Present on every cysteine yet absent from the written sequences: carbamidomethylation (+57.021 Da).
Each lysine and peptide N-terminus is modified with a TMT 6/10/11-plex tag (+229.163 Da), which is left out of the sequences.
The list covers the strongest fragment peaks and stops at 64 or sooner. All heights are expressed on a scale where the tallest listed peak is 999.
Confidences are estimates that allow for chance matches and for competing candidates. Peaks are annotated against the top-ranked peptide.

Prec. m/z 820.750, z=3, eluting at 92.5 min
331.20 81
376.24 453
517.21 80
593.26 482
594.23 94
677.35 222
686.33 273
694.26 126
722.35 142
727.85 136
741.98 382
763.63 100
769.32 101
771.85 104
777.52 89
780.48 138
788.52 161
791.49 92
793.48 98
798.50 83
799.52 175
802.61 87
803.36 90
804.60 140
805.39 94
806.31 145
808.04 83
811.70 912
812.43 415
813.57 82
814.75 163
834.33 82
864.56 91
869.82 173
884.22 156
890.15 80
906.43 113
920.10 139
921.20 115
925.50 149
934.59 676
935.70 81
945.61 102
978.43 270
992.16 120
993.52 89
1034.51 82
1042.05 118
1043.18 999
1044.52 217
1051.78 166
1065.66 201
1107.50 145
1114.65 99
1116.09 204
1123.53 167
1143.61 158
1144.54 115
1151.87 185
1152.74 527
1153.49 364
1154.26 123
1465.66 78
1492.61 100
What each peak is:
  376.24 y(1)
  793.48 y(5)
  864.56 y(6)
  978.43 y(8)
  1107.50 y(9)
  869.82 y(15)^2
  934.59 y(16)^2
  992.16 y(17)^2
  1065.66 y(18)^2
  331.20 b(1)
  593.26 b(3)
  722.35 b(4)
  906.43 b(6)
  993.52 b(7)
  677.35 b(10)^2
  741.98 b(11)^2
  834.33 b(14)^2
  1043.18 b(18)^2
  1465.66 b(11)-17
  814.75 precursor-18^3
  594.23 b(3) iso1
Proposed peptide: TFDEIASGFRQ(+0.98)GGASQSDK (very high, 99%)
Formula: C100[13C]8H168N26[15N]2O37; Calculated mass: 2459.2334 Da; Intensity explained: 42%; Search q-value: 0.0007; Residues the ladder does not order: I5-A6, G8-R10, S15-D18

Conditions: The biological material was derived from Homo sapiens. Protein digestion was performed with trypsin. Instrument = Orbitrap Fusion; fragmentation = CID. Fragments were measured at unit resolution, so match them within 0.5 m/z.